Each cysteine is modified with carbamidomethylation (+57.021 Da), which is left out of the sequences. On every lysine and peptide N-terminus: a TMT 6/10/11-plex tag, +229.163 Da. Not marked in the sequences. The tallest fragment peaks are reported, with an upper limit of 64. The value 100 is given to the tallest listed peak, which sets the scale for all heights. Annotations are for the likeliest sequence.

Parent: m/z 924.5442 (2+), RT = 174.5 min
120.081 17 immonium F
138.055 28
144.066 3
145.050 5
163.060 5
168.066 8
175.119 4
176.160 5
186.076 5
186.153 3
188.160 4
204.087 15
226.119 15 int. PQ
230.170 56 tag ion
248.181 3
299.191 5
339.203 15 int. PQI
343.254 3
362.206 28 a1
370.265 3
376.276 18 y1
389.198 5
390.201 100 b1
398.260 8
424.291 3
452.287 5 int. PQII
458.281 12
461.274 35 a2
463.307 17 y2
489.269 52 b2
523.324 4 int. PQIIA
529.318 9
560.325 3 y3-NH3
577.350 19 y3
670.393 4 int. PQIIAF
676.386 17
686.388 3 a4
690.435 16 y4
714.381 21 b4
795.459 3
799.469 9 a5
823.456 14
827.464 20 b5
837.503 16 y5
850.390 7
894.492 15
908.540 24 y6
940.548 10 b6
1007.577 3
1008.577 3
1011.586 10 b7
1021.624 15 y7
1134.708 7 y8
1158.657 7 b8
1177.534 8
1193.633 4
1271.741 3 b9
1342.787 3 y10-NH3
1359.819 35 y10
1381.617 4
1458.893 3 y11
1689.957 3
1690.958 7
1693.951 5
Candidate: CVPQIIAFLNSK
How sure: secure
Calculated monoisotopic mass: 1847.0745 Da
Precursor error: -0.3 ppm
Explained intensity: 72%
Bond coverage: 10 of 11
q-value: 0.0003

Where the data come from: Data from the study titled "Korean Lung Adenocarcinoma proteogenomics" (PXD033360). The biological source of the sample is Homo sapiens. Sample details: material: lung tissue; clinical group: never-smoker lung adenocarcinoma without EGFR or ALK alteration; extract: tryptic peptides, high-pH reversed-phase fraction, global proteome; fraction: 8. Cleaved with trypsin. Instrument and fragmentation method: Q Exactive, HCD.